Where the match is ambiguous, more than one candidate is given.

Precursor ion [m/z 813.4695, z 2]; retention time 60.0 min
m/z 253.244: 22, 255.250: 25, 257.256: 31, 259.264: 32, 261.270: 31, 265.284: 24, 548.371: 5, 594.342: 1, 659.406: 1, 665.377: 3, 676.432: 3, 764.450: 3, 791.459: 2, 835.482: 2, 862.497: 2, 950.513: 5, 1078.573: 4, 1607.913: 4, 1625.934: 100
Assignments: 548.37 y(2) +PK[TMTpro], 676.43 y(3) +Q, 791.46 y(4) +D, 862.50 y(5) +A, 594.34 b(3) +[TMTpro]-TST, 665.38 b(4) +A, 764.45 b(5) +V, 835.48 b(6) +A, 950.51 b(7) +D, 1078.57 b(8) +Q, 659.41 y(3)-NH3, 1625.93 prec
Peptide matches:
1) [TMTpro]-TSTAVADQPK[TMTpro] (prob. 90%)
Monoisotopic mass: 1624.9281 Da; Precursor mass error: -2.3 ppm; Share of listed intensity explained: 44%; Backbone bonds with an ion: 6 of 9; Organism: Cricetulus griseus; Observed mass: 1624.924 Da; Cleavage: one end was not made by the enzyme; Stretches of unproven order: T1-T3, P9-K10

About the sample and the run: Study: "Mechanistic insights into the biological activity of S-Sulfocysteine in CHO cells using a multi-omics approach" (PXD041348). Taxon: Cricetulus griseus. Recorded for this sample: run type: fraction series; strain: CHO-K1 GS; material: cells; extract: tryptic peptides, high pH reversed-phase fraction; fraction: fraction 2. Proteins were subjected to digestion with trypsin. Data acquired on timsTOF Pro.